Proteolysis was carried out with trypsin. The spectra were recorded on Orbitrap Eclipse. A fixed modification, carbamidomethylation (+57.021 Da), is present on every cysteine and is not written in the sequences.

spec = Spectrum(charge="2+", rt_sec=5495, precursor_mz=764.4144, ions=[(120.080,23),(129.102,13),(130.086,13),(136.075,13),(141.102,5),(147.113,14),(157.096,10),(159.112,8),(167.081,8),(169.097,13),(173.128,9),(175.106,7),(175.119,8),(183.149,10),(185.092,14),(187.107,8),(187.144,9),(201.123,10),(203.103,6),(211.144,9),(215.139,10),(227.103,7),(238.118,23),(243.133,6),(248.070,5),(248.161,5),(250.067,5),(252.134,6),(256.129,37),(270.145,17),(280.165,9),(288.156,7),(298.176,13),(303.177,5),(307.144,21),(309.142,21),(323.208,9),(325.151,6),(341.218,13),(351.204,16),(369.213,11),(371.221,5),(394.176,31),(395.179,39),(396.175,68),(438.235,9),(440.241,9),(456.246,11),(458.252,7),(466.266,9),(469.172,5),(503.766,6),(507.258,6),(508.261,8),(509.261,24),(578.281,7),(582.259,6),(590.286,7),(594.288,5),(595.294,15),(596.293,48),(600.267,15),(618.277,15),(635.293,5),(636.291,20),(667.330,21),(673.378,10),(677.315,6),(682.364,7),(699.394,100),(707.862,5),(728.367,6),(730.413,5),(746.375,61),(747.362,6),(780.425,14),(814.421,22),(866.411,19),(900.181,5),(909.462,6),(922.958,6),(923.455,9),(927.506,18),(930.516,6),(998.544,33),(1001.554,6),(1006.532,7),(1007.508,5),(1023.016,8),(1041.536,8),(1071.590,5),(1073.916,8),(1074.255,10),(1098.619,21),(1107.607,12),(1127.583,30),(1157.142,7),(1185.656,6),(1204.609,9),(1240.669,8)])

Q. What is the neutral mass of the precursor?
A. Subtract 1.00728 from the m/z and multiply the result by 2: 1526.814 Da.

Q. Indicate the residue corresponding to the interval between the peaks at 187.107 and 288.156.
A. They sit 101.049 apart, and that matches threonine (T) (residue mass 101.048).

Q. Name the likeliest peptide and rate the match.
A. VSTLEALDPWIQR
ID confidence: 99%

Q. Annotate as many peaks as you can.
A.
  175.119 y1
  303.177 y2
  699.394 y5
  814.421 y6
  927.506 y7
  998.544 y8
  1127.583 y9
  1240.669 y10
  187.107 b2
  288.156 b3
  682.364 y5-NH3
  169.097 b2-H2O
  270.145 b3-H2O
  159.112 a2

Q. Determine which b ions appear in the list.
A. b2 and b3.

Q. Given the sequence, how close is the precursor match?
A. The deviation from the calculated m/z of 764.4119 is +3.2 ppm.

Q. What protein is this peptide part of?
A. Q-cell neuroblast polarization protein (TGME49_280400, A0A125YSP7), residues 921 to 933.